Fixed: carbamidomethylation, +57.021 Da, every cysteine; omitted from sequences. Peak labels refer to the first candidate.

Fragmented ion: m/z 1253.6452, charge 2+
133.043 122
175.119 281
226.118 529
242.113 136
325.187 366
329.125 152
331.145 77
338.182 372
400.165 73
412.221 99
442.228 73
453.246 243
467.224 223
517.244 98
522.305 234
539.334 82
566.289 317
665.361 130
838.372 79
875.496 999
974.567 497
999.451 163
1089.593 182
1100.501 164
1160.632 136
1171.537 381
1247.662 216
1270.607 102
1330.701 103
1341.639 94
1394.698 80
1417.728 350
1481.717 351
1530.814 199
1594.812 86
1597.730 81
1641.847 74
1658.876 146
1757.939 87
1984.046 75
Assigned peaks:
175.12 → y1
338.18 → y2
467.22 → y3
566.29 → y4
665.36 → y5
875.50 → y7
974.57 → y8
1089.59 → y9
1160.63 → y10
1247.66 → y11
1394.70 → y12
1481.72 → y13
1594.81 → y14
1330.70 → y12-CH4SO
1417.73 → y13-CH4SO
1530.81 → y14-CH4SO
1658.88 → y15-CH4SO
1757.94 → y16-CH4SO
242.11 → b3-H2O
442.23 → b5-H2O
226.12 → internal-PQ
325.19 → internal-PQV
412.22 → internal-SPQV
453.25 → internal-PQVQ
ID: ATSLSPQVQLSM(ox)SADVPLVVEYR (high)
PTMs: oxidation on M12; Chemical formula: C109H180N28O37S; Precursor mass error: -1.1 ppm; Backbone bonds with an ion: 13 of 22; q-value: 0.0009; Measured neutral mass: 2505.276 Da

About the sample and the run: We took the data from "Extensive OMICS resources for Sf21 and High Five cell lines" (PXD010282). Species listed for the study: Spodoptera frugiperda and Trichoplusia ni. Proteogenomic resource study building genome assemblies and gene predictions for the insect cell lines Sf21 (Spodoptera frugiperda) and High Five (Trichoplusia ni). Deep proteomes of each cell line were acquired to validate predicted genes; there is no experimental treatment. Recorded for this sample: strain: Sf21; material: cells; extract: tryptic peptides, high pH reversed-phase prefractionated; method: MaxQuant Andromeda peak list, HCD FTMS. Enzyme: trypsin. Fragments with a clear isotope pattern were recalculated as singly charged ions.